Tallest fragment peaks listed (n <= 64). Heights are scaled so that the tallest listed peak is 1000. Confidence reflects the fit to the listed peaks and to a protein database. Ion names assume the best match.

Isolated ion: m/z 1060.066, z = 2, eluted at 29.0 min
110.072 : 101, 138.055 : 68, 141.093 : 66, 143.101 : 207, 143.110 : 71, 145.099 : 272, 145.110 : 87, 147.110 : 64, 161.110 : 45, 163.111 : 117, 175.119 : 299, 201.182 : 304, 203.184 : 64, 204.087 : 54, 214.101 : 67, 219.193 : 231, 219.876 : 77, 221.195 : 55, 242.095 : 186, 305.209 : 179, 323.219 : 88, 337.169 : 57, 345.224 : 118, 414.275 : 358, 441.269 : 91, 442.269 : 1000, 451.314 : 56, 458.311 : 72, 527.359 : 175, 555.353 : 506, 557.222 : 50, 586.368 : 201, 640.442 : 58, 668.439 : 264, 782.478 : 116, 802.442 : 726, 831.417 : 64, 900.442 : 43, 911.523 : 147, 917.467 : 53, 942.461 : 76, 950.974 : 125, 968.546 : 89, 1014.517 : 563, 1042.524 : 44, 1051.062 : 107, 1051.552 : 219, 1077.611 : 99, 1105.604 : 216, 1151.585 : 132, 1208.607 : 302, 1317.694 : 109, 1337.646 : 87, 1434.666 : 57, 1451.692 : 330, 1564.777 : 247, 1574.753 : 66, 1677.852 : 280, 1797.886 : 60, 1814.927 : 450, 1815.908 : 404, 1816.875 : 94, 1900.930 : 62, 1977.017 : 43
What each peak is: 175.12 [y1+ +R] | 345.22 [y3+ +GI] | 458.31 [y4+ +I] | 586.37 [y5+ +Q] | 802.44 [y7+ +SE] | 917.47 [y8+ +D] | 1014.52 [y9+ +P] | 1151.59 [y10+ +H] | 1208.61 [y11+ +G] | 1337.65 [y12+ +E] | 1451.69 [y13+ +N] | 1564.78 [y14+ +I] | 1677.85 [y15+ +L] | 442.27 [b1+ +[iTRAQ8plex]-H] | 555.35 [b2+ +L] | 668.44 [b3+ +I] | 782.48 [b4+ +N] | 911.52 [b5+ +E] | 968.55 [b6+ +G] | 1105.60 [b7+ +H] | 1317.69 [b9+ +PD] | 831.42 [b12++ +SEQ] | 900.44 [y8-NH3+] | 1434.67 [y13-NH3+] | 1814.93 [b14-NH3+] | 414.28 [a1+] | 527.36 [a2+] | 640.44 [a3+] | 1077.61 [a7+] | 1051.06 [precursor-H2O++] | 1051.55 [precursor-NH3++] | 557.22 [internal PDSEQ] | 110.07 [immonium H]
Top candidate: [iTRAQ8plex]-HLINEGHPDSEQIGIR [99%]
PTMs: an iTRAQ 8-plex tag on the N-terminus | Calculated mass: 2118.1125 Da | Explained intensity: 69% | Bonds covered: 13 of 15 | Protein's organism: Penaeus vannamei | Observed mass: 2118.117 Da

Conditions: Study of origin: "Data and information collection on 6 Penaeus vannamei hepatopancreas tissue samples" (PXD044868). The sample material stems from Penaeus vannamei. Experimental condition: material: hepatopancreas; treatment: white spot syndrome virus infection; time: 12 h post infection. Digestion protease: trypsin. The experiment used Q Exactive HF as its mass spectrometer.